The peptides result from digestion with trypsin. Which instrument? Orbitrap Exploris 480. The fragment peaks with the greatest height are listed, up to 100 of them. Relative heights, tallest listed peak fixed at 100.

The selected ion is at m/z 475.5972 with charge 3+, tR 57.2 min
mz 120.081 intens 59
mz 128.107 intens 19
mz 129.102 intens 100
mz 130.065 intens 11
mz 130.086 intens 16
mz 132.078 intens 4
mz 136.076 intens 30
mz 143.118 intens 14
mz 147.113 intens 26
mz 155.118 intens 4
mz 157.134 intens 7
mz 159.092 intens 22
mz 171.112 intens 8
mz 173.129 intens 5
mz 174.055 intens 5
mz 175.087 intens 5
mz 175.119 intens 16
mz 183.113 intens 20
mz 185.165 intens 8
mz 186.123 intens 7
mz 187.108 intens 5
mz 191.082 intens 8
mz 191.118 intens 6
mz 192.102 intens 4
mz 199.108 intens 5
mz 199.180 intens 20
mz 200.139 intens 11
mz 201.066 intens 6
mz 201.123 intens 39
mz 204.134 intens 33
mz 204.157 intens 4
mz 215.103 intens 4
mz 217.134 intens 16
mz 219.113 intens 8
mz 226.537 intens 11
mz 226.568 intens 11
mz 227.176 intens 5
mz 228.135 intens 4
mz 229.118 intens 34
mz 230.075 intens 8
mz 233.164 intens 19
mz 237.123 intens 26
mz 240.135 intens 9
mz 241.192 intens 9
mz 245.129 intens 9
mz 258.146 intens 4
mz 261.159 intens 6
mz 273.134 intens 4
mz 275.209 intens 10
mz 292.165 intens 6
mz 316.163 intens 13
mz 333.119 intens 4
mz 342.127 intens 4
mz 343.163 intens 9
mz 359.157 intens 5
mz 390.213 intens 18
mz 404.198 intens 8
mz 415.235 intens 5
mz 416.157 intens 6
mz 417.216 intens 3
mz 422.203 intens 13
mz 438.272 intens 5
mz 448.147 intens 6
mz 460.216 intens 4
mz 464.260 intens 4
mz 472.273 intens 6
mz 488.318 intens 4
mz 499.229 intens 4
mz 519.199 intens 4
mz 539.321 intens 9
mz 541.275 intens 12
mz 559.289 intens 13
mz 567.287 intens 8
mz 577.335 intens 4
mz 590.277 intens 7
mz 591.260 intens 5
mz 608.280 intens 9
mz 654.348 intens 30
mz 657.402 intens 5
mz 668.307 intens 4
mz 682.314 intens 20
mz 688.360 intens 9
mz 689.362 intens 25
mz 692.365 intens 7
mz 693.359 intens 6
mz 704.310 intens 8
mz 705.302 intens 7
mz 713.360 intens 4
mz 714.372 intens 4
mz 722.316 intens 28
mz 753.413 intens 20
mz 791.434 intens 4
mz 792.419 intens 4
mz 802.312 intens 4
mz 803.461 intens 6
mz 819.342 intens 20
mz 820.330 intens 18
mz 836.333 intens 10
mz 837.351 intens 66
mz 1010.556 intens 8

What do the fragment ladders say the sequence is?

The neutral mass of the precursor (m/z 475.5972, 3+) is 1423.770 Da.

The y ladder begins at 19.018 (water plus a proton) and is read from the C-terminus:
y1 147.113: +128.095 = K
y2 275.209: +128.096 = K
y3 438.272: +163.063 = Y
y4 539.321: +101.049 = T
y5 654.348: +115.027 = D
y6 753.413: +99.065 = V
y(n) 1010.556: +257.143 = possibly E + K, or R + T
The whole peptide (MH+) lies 414.22 above the last y ion, matching an unresolved gap

b ions in order from the N-terminus, measured from a proton (1.007):
b2 245.129: +244.122 = possibly F + P, or L/I + M
b3 316.163: +71.034 = A
b4 415.235: +99.072 = V
b6 559.289: +144.054 = possibly G + S

Across the two ladders, b 559.289 to the complement of y 753.413: 113.08 = L/I

Reading, N- to C-terminus: (244.122 Da)AV(144.054 Da)LVDTYKK (unresolved stretches are given as masses). Read L as L or I.

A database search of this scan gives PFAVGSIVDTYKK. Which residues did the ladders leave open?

Gap 244.122 -> PF (244.121)
Gap 144.054 -> GS (144.053)
Calculated mass 1423.771 Da; observed 1423.770 Da.

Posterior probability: 0.99
Matched peaks:
y1-18: 129.102
immonium F: 120.081
immonium Y: 136.076
y5: 654.348
y1: 147.113
y6: 753.413
y1-17: 130.086
a2: 217.134
b3: 316.163
b6: 559.289
b6-18: 541.275
y2: 275.209
b2: 245.129
GSI-18 internal: 240.135
y4: 539.321
y9: 1010.556
y4-18^2: 261.159
b4: 415.235
y3: 438.272
AVG internal: 228.135
GSI internal: 258.146